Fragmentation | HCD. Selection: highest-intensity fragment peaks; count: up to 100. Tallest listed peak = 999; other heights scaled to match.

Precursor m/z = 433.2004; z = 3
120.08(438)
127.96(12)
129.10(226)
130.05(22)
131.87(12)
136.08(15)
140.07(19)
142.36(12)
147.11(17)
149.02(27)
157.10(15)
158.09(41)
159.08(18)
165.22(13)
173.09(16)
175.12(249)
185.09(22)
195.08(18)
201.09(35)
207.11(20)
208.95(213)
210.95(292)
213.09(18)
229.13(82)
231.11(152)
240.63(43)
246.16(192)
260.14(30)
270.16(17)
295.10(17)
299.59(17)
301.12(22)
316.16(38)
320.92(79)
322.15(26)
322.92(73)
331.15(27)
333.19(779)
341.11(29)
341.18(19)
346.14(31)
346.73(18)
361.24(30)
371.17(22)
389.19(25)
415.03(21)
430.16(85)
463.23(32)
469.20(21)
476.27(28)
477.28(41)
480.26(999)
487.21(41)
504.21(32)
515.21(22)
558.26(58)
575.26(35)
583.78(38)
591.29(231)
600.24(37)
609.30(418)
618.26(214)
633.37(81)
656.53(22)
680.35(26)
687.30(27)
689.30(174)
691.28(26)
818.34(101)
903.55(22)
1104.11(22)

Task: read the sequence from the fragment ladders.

The neutral mass of the precursor (m/z 433.2004, 3+) is 1296.579 Da.

y series, reading in from the C-terminus, initial value water plus a proton (19.018):
y1 175.12: +156.10 = R
y2 246.16: +71.04 = A
y3 333.19: +87.03 = S
y4 480.26: +147.07 = F
y5 609.30: +129.04 = E
Step from the last y ion to MH+: 688.29 = residues not identified by this step

b series read N-terminus first; origin at a proton (1.007):
b2 260.14: +259.13 = possibly K + M
b3 389.19: +129.05 = E
b4 504.21: +115.02 = D
b? 618.26: +114.05 = tentatively N, or G + G
b? 689.30: +71.04 = A
b? 818.34: +129.04 = E

Combined: [gap 259.13]ED[gap 114.05]AEFSAR. These steps give only the mass of each gap.

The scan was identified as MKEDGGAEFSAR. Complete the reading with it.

259.13: MK, 259.135 by calculation
114.05: GG, 114.043 by calculation
The peptide's calculated mass is 1296.577 Da.

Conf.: near certain, 99%
Identified fragments: F immonium at 120.08; y1-17 at 158.09; internal SA at 159.08; internal AE-28 at 173.09; y1 at 175.12; internal AE at 201.09; y2-17 at 229.13; y4^2 at 240.63; y2 at 246.16; b2 at 260.14; b6-17^2 at 301.12; y3-17 at 316.16; y3 at 333.19; b3-18 at 371.17; b3 at 389.19; y4-17 at 463.23; y4 at 480.26; b4 at 504.21; y11^2 at 583.78; y5-18 at 591.29; b6-18 at 600.24; y5 at 609.30; b6 at 618.26; b7 at 689.30; b8 at 818.34